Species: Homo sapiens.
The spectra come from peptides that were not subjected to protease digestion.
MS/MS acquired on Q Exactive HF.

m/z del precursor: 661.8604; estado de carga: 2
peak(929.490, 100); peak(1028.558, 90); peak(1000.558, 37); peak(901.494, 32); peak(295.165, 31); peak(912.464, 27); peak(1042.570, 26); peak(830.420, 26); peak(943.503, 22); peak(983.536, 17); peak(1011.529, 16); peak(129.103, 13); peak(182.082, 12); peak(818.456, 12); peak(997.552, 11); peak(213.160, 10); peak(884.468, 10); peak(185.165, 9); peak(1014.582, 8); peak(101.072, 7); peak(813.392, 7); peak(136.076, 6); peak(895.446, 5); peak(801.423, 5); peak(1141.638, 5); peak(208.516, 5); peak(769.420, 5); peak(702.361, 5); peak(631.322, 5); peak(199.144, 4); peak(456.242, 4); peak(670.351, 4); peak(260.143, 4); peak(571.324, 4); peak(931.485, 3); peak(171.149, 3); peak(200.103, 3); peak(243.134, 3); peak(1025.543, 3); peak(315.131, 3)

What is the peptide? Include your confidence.
KMKQDAQVVLY, probability 99%

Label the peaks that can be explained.
182.08 is y1, 295.17 is y2, 260.14 is b2, 631.32 is b5, 702.36 is b6, 830.42 is b7, 929.49 is b8, 1028.56 is b9, 1141.64 is b10, 571.32 is b10++, 813.39 is b7-NH3, 912.46 is b8-NH3, 456.24 is b8-H2O++, 1011.53 is b9-NH3, 901.49 is a8, 1000.56 is a9, 171.15 is int. VV-CO, 185.17 is int. VL-CO, 199.14 is int. VV, 200.10 is int. AQ, 213.16 is int. VL, 315.13 is int. QDA, 101.07 is Q immonium, 136.08 is Y immonium

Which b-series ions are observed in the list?
b2, b5, b6, b7, b8, b9 and b10.

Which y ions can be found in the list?
y1 and y2.